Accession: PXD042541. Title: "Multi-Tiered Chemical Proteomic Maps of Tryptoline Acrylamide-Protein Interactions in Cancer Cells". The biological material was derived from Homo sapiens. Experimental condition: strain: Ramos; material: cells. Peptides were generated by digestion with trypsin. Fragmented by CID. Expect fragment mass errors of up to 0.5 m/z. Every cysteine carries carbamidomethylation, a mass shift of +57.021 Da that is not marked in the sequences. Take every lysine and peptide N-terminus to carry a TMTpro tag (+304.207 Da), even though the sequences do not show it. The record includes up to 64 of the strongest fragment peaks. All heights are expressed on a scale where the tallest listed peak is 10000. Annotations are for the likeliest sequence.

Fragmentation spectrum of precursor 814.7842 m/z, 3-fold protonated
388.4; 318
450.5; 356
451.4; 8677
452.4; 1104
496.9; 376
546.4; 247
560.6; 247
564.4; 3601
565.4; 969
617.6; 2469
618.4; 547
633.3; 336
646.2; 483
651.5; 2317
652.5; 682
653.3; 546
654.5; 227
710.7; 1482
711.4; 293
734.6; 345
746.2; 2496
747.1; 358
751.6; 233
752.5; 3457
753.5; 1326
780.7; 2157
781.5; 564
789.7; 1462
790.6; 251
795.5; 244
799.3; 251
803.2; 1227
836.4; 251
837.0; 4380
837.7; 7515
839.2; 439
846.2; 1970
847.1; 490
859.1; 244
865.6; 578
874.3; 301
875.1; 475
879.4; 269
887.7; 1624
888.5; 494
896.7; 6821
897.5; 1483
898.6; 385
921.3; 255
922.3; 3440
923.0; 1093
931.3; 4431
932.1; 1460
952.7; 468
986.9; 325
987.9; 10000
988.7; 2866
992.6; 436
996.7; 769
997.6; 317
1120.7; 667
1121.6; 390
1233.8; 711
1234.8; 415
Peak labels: {"451.4": "y1", "564.4": "y2", "651.5": "y3", "752.5": "y4", "865.6": "y5", "952.7": "y6", "879.4": "b5", "992.6": "b6", "1120.7": "b7", "1233.8": "b8", "617.6": "b8^2+", "710.7": "b10^2+", "746.2": "b11^2+", "789.7": "b12^2+", "846.2": "b13^2+", "896.7": "b14^2+", "996.7": "b16^2+", "734.6": "y4-H2O", "780.7": "b12-H2O^2+", "837.0": "b13-H2O^2+", "887.7": "b14-H2O^2+", "931.3": "b15-H2O^2+", "987.9": "b16-H2O^2+", "452.4": "y1 isotope", "565.4": "y2 isotope", "652.5": "y3 isotope", "753.5": "y4 isotope", "1121.6": "b7 isotope", "1234.8": "b8 isotope"}
Peptide matches:
1) MGCPELQIGEASITSLK	99%
Mods: only the fixed ones | Formula: C93[13C]14H182N22[15N]4O33S2 | Theoretical neutral mass: 2441.3155 Da | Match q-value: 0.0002 | Organism: Homo sapiens | Neutral mass: 2441.331 Da